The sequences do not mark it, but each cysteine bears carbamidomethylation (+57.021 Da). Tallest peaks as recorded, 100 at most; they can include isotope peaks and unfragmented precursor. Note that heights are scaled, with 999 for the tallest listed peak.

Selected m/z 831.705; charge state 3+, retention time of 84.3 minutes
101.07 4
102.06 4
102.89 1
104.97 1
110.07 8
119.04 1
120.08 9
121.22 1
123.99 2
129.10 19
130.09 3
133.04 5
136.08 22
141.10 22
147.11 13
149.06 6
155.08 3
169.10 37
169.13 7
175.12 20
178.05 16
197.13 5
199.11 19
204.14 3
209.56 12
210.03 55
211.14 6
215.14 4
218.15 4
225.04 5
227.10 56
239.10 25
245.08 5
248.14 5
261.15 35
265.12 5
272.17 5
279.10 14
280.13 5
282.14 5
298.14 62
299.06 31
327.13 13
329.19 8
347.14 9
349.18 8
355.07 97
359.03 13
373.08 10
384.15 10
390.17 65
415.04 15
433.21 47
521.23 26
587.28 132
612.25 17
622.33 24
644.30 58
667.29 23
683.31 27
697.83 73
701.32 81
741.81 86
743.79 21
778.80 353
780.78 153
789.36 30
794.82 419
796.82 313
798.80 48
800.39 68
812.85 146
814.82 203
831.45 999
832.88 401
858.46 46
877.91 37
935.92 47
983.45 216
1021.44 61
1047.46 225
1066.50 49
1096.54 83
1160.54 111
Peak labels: 1047.46: y12 | 983.45: y12-64 | 587.28: y7 | 1160.54: y13 | 1096.54: y13-64 | 701.32: y9 | 390.17: int(PEY) | 298.14: b3 | 644.30: y8 | 433.21: y5 | 169.10: b2 | 877.91: y18^2+ | 261.15: y3 | 683.31: y9-18 | 667.29: b11^2+ | 141.10: a2 | 136.08: imm Y | 129.10: y1-18 | 327.13: int(PGGD) | 147.11: y1 | 384.15: int(PGGDG) | 347.14: int(AM[+15.9949]Q) | 110.07: imm H | 280.13: b3-18 | 102.06: imm E | 101.07: imm Q | 204.14: y2 | 130.09: y1-17
Candidates, best first:
- APEYYDEIQSHIAM[+15.9949]QGGPGGDGGK: 0.90
Modifications: oxidation on M14
Share of listed intensity explained: 25%
Bonds covered: 12 of 23
Protein match: Uncharacterized protein (CHLRE_12g534600v5, A8IVN6)
Position in protein: 133-156
Taxon: Chlamydomonas reinhardtii
Order taken from the database: A1-P2, Y4-D6, E7-H11, A13-Q15, P18-G19, G20-D21

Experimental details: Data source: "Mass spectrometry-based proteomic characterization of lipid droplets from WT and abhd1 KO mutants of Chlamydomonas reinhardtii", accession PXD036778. The material is from Chlamydomonas reinhardtii. Protease used: trypsin. Which instrument? Q Exactive HF.